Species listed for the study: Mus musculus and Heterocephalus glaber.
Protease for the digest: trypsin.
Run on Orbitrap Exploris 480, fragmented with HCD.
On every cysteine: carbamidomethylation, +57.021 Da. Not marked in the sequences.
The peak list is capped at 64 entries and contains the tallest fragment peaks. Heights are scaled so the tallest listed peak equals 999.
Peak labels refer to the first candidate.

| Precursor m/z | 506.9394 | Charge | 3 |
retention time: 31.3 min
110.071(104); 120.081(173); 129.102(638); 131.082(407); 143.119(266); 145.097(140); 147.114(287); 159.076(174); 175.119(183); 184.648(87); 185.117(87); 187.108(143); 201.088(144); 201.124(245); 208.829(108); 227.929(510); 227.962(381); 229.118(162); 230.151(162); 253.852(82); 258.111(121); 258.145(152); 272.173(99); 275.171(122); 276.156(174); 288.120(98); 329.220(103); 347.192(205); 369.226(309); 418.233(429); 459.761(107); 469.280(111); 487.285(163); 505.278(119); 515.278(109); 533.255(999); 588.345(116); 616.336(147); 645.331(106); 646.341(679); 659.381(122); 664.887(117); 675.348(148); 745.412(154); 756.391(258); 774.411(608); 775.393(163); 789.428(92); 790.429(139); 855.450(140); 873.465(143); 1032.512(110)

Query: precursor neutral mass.
1517.796 Da, obtained as 3 × (m/z − 1.00728).

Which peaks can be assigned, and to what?
ion	m/z
y5	533.26
y6	646.34
y1-H2O	129.10
b8	774.41
y4	418.23
a2	131.08
y1	147.11
b8-H2O	756.39
int(VT)	201.12
y3	347.19
b2	159.08
y2	276.16
b5	487.29
int(ID)	229.12
int(TK)	230.15
y7	745.41
y2-H2O	258.15
int(AE)	201.09
b9	873.47
b9-H2O	855.45
b7	659.38
int(DAA)	258.11
b6	588.35
b5-H2O	469.28
y10	1032.51
int(TKV)	329.22
int(TAD)	288.12

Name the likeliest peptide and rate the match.
SATKVTADVIDAAEK
Est. probability: 99%

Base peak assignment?
Ion y5 is the peak at m/z 533.255: the last 5 residues (DAAEK), charge 1+.

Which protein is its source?
D-3-phosphoglycerate dehydrogenase (PHGDH, G5BV17, Heterocephalus glaber), residues 55 to 69.

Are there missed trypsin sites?
It contains 1, located after K4.

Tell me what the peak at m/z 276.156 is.
The peak at m/z 276.156 comes from y2, that is, the last 2 residues (EK), charge 1+.